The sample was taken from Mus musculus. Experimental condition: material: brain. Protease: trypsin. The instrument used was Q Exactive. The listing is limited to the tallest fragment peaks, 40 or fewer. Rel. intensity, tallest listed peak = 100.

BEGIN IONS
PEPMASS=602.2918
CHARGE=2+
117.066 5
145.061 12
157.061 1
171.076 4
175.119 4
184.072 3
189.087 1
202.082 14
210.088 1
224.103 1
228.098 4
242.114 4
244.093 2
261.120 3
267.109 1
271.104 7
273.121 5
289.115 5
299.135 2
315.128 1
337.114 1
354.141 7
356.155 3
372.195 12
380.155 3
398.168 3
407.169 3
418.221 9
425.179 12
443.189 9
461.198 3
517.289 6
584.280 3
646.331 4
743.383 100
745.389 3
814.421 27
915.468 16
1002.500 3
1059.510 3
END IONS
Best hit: SGGSTAPEVGWR
Estimated confidence: 99%
Lower-ranked matches: none in contention
Elemental formula: C51H78N16O18
Mass error: +0.9 ppm
Backbone bonds with an ion: 9 of 11
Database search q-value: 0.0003
Source protein: Potassium voltage-gated channel subfamily B member 1 (Kcnb1, Q03717)
Taxon: Mus musculus
Neutral mass: 1202.569 Da
Fragment matches: [(117.066, "a2"), (145.061, "b2"), (171.076, "internal ST-H2O"), (175.119, "y1"), (184.072, "b3-H2O"), (189.087, "internal ST"), (202.082, "b3"), (261.120, "a4"), (271.104, "b4-H2O"), (289.115, "b4"), (372.195, "y6++"), (418.221, "y3"), (443.189, "b6-H2O"), (461.198, "b6"), (517.289, "y4"), (646.331, "y5"), (743.383, "y6"), (814.421, "y7"), (915.468, "y8"), (1002.500, "y9")]